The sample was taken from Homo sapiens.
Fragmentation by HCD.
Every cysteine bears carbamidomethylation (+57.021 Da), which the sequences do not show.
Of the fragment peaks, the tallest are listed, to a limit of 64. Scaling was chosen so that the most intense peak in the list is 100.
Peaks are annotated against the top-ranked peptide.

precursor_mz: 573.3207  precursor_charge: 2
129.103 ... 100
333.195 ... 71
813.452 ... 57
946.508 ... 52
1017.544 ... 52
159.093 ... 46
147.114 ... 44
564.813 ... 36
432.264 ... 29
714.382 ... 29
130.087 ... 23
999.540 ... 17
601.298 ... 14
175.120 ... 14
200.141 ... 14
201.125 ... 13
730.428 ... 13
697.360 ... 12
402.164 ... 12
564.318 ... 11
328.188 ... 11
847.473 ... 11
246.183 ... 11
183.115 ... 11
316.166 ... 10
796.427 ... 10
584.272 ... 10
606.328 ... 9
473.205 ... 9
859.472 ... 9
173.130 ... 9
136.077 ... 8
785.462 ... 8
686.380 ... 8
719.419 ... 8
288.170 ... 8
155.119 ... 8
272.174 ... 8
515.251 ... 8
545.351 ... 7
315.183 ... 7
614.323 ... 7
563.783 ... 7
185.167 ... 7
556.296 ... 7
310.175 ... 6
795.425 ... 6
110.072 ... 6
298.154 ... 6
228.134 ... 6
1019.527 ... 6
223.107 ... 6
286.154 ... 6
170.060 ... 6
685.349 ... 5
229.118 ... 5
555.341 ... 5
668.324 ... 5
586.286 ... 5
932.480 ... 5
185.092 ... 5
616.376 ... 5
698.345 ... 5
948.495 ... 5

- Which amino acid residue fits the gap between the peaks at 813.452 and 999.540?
  The gap amounts to 186.088; the matching residue is tryptophan (W) at residue mass 186.079.

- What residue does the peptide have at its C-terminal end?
  Residue: lysine (K).

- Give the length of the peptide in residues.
  Peptide length = 10 residues.

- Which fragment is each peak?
  129.10 (y1-H2O), 333.20 (y2), 813.45 (b8), 946.51 (y8), 1017.54 (y9), 159.09 (W immonium), 147.11 (y1), 564.81 (precursor-NH3(2+)), 432.26 (y3), 714.38 (b7), 130.09 (y1-NH3), 999.54 (b9), 601.30 (b6), 200.14 (b2), 730.43 (y6), 697.36 (b7-NH3), 402.16 (int. ASEN), 564.32 (precursor-H2O(2+)), 183.12 (b2-NH3), 316.17 (y2-NH3), 796.43 (b8-NH3), 584.27 (b6-NH3), 859.47 (y7), 785.46 (a8), 545.35 (y4), 315.18 (y2-H2O)

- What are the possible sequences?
  1. KASENAIVWK | 99%

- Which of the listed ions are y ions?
  y1, y2, y3, y4, y6, y7, y8 and y9.

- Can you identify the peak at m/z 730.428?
  The peak at m/z 730.428 belongs to y6, i.e. the last 6 residues (NAIVWK), charge 1+.

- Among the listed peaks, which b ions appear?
  b2, b6, b7, b8 and b9.

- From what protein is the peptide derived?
  AP-2 complex subunit mu (AP2M1, Q96CW1), residues 345 to 354.